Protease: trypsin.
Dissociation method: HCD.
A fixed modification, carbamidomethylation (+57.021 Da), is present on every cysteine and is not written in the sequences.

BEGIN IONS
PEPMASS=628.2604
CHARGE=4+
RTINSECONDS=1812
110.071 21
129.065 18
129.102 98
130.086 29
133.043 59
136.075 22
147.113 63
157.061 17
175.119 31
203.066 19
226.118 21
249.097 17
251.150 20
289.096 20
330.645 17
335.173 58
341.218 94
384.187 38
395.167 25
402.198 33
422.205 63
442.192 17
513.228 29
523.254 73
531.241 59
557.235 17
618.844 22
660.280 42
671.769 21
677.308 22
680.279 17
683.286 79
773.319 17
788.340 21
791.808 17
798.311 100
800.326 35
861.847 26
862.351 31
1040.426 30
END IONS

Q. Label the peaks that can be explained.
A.
110.07: immonium H
129.10: y1-H2O
130.09: y1-NH3
133.04: immonium C(cam)
147.11: y1
203.07: b2
289.10: internal-QC
330.65: b6²⁺
335.17: y3
384.19: b4-H2O
395.17: internal-QEH
402.20: b4
422.21: y4
513.23: b5-H2O
523.25: y5
531.24: b5
660.28: b6
671.77: b11²⁺
683.29: y6
773.32: y13-NH3²⁺
788.34: b7
791.81: b13-NH3²⁺
798.31: y7
800.33: b13²⁺
861.85: y14²⁺
862.35: y14²⁺ isotope

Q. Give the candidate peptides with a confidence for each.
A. SDKAEEQCQEHQELDCTSGMK (high)

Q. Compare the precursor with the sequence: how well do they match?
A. With a calculated m/z of 628.2612, the error comes to -1.2 ppm.

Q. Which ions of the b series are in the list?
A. b2, b4, b5, b6, b7, b11 and b13.